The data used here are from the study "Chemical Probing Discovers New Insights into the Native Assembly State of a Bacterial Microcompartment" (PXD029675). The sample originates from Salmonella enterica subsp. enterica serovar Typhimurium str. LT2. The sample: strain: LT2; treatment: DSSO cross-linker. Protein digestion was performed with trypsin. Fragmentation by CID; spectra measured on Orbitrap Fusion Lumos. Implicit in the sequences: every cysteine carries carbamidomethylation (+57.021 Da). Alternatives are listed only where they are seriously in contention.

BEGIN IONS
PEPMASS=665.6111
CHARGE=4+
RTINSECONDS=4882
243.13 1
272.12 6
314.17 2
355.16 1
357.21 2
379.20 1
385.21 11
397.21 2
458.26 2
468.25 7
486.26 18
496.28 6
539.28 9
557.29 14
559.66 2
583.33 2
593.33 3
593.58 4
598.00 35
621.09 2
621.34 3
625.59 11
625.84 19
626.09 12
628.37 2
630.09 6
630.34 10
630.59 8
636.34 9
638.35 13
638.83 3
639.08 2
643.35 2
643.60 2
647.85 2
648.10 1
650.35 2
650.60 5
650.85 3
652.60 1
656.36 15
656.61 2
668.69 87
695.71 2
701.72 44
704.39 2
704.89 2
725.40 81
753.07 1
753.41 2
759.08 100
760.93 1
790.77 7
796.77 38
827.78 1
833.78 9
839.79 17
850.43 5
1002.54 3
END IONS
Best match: AAELTAVPDDRILEIYNALRPYR (confidence 99%)
Modified residues: none
Monoisotopic mass: 2658.4129 Da
Share of listed intensity explained: 84%
Backbone bonds with an ion: 13 of 22
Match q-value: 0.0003
Neutral mass: 2658.415 Da
Order not shown by the fragments: I15-R23
Ions assigned: 759.08: y19+++, 668.69: y16+++, 725.40: y18+++, 701.72: y17+++, 796.77: y20+++, 598.00: y14+++, 486.26: b5, 839.79: y21+++, 656.36: b7, 557.29: b6, 638.35: b7-H2O, 385.21: b4, 630.34: y21++++ isotope, 539.28: b6-H2O, 636.34: y15+++, 630.59: y21++++ 2nd isotope, 468.25: b5-H2O, 630.09: y21++++, 272.12: b3, 850.43: b9-H2O, 1002.54: y16++, 357.21: a4, 647.85: y10++, 458.26: a5, 753.41: b8, 704.89: y11++ isotope, 559.66: y13+++, 583.33: y9++, 704.39: y11++, 628.37: a7, 314.17: internal AEL, 243.13: internal EL, 760.93: y12++